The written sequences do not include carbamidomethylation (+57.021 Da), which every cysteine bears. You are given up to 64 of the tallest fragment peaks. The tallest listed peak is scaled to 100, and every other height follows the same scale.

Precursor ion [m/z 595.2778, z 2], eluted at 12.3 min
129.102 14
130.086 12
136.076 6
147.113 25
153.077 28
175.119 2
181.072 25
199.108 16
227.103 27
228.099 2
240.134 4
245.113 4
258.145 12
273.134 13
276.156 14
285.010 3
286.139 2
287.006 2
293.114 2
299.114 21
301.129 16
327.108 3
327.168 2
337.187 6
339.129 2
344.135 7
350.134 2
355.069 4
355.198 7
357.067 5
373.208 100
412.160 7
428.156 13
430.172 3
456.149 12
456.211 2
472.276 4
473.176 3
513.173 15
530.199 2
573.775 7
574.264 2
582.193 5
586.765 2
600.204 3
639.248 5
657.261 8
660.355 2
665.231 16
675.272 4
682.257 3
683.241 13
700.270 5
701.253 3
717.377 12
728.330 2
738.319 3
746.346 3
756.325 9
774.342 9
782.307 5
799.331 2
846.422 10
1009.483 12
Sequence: [Carbamyl]-HYEGSTVPEK, good, 90%
Modifications: carbamylation on the N-terminus
Molecular formula: C51H76N14O19
Mass error: -0.1 ppm
From protein: Haptoglobin (HP, P00738)
Taxon: Homo sapiens
Residues the ladder does not order: S5-T6
Marked peaks:
y1-H2O	129.102
y1-NH3	130.086
imm Y	136.076
y1	147.113
a1	153.077
b1	181.072
int. PE-CO	199.108
int. PE	227.103
y2-H2O	258.145
y2	276.156
int. YE	293.114
b2	344.135
int. YEG	350.134
y3-H2O	355.198
y3	373.208
y4	472.276
b3	473.176
b4	530.199
p-NH3 2+	586.765
y6	660.355
b6-H2O	700.270
y7	717.377
b7-H2O	799.331
y8	846.422
y9	1009.483

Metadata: Sample from Homo sapiens. Recorded for this sample: material: serum; clinical group: HLA-conferred type 1 diabetes risk. Peptides were generated by digestion with trypsin. Instrument used: Q Exactive HF. Fragmentation used: HCD.